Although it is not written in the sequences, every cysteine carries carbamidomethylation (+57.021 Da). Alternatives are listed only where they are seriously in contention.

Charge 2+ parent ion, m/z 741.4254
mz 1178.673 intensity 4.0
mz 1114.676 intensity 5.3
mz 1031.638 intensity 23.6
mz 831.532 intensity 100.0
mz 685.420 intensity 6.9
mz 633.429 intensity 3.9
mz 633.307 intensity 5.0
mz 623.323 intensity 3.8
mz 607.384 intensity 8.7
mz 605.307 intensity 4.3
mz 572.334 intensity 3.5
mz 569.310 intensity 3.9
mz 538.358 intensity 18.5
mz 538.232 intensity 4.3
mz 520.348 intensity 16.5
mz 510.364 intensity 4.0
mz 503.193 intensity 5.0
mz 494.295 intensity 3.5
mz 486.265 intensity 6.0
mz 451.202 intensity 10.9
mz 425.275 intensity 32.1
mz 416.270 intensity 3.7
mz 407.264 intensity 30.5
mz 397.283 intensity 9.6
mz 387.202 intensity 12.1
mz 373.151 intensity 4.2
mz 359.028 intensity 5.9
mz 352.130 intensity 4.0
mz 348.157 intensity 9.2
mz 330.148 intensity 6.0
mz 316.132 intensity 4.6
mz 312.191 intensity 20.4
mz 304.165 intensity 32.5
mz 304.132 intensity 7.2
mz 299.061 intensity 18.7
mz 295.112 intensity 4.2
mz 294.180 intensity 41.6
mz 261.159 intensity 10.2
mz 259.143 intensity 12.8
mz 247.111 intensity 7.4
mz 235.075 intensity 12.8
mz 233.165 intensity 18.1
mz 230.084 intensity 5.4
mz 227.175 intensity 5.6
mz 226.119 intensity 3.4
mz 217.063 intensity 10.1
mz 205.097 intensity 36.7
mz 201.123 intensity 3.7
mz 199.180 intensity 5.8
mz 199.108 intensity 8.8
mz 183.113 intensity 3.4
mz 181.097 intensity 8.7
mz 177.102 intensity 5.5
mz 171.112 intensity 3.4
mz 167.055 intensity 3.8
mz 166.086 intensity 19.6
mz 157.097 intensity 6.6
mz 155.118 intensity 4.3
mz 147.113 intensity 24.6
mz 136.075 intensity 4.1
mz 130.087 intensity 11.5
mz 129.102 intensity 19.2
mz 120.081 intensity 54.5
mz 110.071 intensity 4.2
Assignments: y1 = 147.113 | y2 = 294.180 | y3 = 407.264 | y4 = 520.348 | y5 = 633.429 | y7 = 831.532 | y7^2 = 416.270 | y9 = 1031.638 | y10 = 1178.673 | b2 = 205.097 | b3 = 304.165 | b4 = 451.202 | b5 = 538.232 | y1-H2O = 129.102 | y1-NH3 = 130.087 | b4-CH4SO = 387.202 | b6-H2O = 633.307 | a2 = 177.102 | internal-GV = 157.097 | internal-PT-CO = 171.112 | internal-PT-H2O = 181.097 | internal-SI-H2O = 183.113 | internal-PT = 199.108 | internal-LI-CO = 199.180 | internal-SI = 201.123 | internal-M[Oxidation]S-H2O = 217.063 | internal-LI = 227.175 | internal-LF-CO = 233.165 | internal-M[Oxidation]S = 235.075 | internal-VM[Oxidation] = 247.111 | internal-LF = 261.159 | internal-GVM[Oxidation] = 304.132 | internal-IPT = 312.191 | internal-M[Oxidation]SI-H2O = 330.148 | internal-M[Oxidation]SI = 348.157 | internal-IPTL = 425.275 | internal-PTLIL = 538.358 | Imm-F = 120.081
Proposed peptide: FGVM[Oxidation]SIPTLILFK, very high, 99%
Modifications: oxidation on M4
Calculated mass: 1480.8364 Da
Mass error: -0.1 ppm
Intensity explained: 80%
Observed mass: 1480.836 Da
Order not shown by the fragments: F1-G2, P7-T8

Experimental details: Enzyme used for proteolysis: trypsin. Spectra from Q Exactive. Fragment m/z values are singly charged equivalents where a charge could be assigned, and as recorded otherwise.